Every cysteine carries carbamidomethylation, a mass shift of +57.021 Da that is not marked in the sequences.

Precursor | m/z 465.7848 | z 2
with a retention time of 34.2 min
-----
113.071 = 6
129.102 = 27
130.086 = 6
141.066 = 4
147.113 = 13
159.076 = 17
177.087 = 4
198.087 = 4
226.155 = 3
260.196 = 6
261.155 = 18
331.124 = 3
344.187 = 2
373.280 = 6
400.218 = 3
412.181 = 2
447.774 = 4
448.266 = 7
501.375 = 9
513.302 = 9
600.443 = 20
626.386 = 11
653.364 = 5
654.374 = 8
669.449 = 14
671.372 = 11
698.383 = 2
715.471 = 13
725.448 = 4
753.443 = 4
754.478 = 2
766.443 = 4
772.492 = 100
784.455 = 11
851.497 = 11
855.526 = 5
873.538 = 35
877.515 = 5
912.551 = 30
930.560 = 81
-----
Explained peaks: 147.113 -> y1 +K | 260.196 -> y2 +L | 373.280 -> y3 +L | 501.375 -> y4 +K | 600.443 -> y5 +V | 715.471 -> y6 +D | 772.492 -> y7 +G | 873.538 -> y8 +T | 159.076 -> b2 +GT | 331.124 -> b4 +GD | 671.372 -> b7 +VKL | 784.455 -> b8 +L | 129.102 -> y1-H2O | 130.086 -> y1-NH3 | 754.478 -> y7-H2O | 855.526 -> y8-H2O | 141.066 -> b2-H2O | 198.087 -> b3-H2O | 412.181 -> b5-H2O | 653.364 -> b7-H2O | 766.443 -> b8-H2O | 930.560 -> prec | 400.218 -> internal GDVK
What it could be:
#1 GTGDVKLLK (0.99)
Chemical formula: C41H75N11O13
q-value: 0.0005
Organism: Homo sapiens
Observed mass: 929.555 Da

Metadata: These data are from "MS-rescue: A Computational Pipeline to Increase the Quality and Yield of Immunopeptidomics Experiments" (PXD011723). Organism(s): Homo sapiens. Enzyme: none (no digestion step). The mass spectrometer used for acquisition was Orbitrap Fusion Lumos.